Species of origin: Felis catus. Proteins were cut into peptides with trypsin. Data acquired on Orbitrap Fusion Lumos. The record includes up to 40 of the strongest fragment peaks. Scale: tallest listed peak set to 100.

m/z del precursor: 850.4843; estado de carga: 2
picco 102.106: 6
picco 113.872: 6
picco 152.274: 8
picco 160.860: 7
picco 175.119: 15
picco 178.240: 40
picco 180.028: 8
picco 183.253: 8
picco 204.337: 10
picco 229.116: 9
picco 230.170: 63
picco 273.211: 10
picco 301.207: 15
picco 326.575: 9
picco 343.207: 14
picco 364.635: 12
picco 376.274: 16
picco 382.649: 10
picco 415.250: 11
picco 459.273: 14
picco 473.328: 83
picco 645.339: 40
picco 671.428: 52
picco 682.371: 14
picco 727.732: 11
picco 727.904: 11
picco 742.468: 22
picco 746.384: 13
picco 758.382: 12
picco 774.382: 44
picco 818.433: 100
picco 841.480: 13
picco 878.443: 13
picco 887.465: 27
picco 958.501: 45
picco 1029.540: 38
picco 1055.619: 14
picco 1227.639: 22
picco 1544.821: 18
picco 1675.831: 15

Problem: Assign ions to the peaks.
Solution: 376.27 [y1]; 473.33 [y2]; 671.43 [y4]; 742.47 [y5]; 1055.62 [y8]; 301.21 [b1]; 459.27 [b3]; 645.34 [b5]; 774.38 [b6]; 887.47 [b7]; 958.50 [b8]; 1029.54 [b9]; 1227.64 [b11]; 273.21 [a1]; 746.38 [a6]; 841.48 [precursor-H2O++]; 230.17 [cleaved tag]

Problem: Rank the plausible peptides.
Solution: [+229.1629]-AGTAN[+0.9840]ELAAPTPK[+229.1629], 98%

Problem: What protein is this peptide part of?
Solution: Fatty acid synthase (FASN, A0ABI7YDG3), residues 2350 to 2362.

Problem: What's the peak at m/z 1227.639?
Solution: What appears at m/z 1227.639 is b11, namely the first 11 residues (AGTANELAAPT), charge 1+.